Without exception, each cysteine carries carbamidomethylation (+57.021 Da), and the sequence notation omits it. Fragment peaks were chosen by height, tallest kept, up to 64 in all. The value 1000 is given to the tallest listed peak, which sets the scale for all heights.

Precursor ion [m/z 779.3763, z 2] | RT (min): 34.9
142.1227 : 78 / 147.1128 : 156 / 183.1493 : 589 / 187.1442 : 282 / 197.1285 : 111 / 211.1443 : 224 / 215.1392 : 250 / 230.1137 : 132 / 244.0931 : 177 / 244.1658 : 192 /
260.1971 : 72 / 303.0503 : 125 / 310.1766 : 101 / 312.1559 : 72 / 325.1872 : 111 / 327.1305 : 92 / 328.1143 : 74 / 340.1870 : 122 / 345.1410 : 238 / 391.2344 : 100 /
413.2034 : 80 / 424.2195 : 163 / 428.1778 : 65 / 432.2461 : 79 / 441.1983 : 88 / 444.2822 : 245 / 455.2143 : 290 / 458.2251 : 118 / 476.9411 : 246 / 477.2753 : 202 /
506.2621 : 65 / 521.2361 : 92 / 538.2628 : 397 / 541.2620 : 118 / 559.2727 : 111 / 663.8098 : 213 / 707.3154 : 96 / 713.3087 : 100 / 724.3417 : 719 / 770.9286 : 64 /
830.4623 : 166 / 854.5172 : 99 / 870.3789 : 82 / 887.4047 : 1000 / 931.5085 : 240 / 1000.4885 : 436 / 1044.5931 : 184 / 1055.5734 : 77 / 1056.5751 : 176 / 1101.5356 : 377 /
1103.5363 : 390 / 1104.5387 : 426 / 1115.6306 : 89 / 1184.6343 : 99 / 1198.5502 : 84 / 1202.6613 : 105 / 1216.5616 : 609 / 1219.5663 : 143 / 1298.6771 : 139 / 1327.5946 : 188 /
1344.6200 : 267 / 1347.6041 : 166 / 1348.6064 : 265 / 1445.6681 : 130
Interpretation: PIEDPANDTVDFPK
ID confidence: 0.99
Other candidates: -
Mods: none
Formula: C69H104N16O25
Bonds covered: 7 of 13
Protein: Catenin delta-1 (CTNND1, O60716)
Protein positions: 635-648
Neutral mass: 1556.738 Da
Order not shown by the fragments: P1-I2, P5-V10
Peak annotations:
  183.1493 a2
  1104.5387 y10 13C
  1103.5363 y10
  455.2143 b4
  1348.6064 y12 13C
  211.1443 b2
  244.1658 y2
  1347.6041 y12
  147.1128 y1
  340.1870 b3
  391.2344 y3
  506.2621 y4

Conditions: Organisms in this study: Homo sapiens and Mus musculus. Recorded for this sample: genotype: JMJD5 catalytically dead mutant. The proteins underwent trypsin digestion. Precursors were fragmented using HCD; instrument: Orbitrap Fusion Lumos.